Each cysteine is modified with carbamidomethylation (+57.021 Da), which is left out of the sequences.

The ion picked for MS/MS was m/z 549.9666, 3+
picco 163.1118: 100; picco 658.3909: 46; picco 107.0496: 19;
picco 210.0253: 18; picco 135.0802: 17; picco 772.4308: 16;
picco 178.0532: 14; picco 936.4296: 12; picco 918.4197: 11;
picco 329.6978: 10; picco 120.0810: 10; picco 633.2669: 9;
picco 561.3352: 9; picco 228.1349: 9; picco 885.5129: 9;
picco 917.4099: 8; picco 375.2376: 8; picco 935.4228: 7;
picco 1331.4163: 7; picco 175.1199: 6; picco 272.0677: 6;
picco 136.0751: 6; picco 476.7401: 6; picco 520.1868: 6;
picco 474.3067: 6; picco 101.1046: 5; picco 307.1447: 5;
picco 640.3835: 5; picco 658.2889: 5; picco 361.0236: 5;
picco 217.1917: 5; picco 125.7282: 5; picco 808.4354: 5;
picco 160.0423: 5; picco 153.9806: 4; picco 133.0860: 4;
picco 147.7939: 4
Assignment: INAGMYILNPSVLSR, 0.50; else INAGMYLLNPSVLSR, 0.50
These differ only by I and L, which have the same mass.
Precursor neutral mass: 1646.878 Da
Matched peaks under the best match:
| m/z | ion |
|---|---|
| 136.0751 | imm. Y |
| 175.1199 | y1 |
| 228.1349 | b2 |
| 329.6978 | y6^2 |
| 375.2376 | y3 |
| 474.3067 | y4 |
| 561.3352 | y5 |
| 633.2669 | b6-NH3 |
| 640.3835 | y6-H2O |
| 658.3909 | y6 |
| 772.4308 | y7 |
| 885.5129 | y8 |

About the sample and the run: Protease for the digest: trypsin. For these measurements the instrument was Q Exactive and fragmentation was done by HCD.